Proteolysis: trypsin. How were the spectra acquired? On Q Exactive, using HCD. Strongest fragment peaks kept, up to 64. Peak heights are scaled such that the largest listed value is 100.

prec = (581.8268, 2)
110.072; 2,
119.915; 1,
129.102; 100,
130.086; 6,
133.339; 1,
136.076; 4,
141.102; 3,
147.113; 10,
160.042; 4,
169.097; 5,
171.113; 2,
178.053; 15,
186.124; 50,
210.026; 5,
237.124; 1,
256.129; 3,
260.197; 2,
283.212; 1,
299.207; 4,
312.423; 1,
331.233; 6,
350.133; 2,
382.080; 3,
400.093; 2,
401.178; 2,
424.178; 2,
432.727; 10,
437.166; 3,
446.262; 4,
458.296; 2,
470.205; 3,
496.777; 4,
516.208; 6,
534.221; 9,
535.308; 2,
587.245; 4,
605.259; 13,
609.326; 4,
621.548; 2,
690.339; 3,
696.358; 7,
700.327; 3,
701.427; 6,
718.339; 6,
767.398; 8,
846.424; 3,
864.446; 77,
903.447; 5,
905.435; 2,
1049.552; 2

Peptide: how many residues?
A total of 11 residues.

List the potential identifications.
LGKPASYDAIK [99%]

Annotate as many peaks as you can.
- y1-H2O+, 129.102
- y1-NH3+, 130.086
- immonium Y, 136.076
- y1+, 147.113
- b2+, 171.113
- int PAS, 256.129
- y2+, 260.197
- b3+, 299.207
- y3+, 331.233
- int YDA, 350.133
- y8++, 432.727
- int ASYD, 437.166
- y4+, 446.262
- y9++, 496.777
- int PASYD, 534.221
- int PASYDA, 605.259
- y5+, 609.326
- y6+, 696.358
- y7+, 767.398
- y8+, 864.446
- b9+, 903.447
- y10+, 1049.552

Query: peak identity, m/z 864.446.
The signal at m/z 864.446 is annotated y8+: the last 8 residues (PASYDAIK), charge 1+.

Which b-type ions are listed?
b2, b3 and b9.

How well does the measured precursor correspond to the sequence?
From the calculated m/z, 581.8270, an error of -0.3 ppm follows.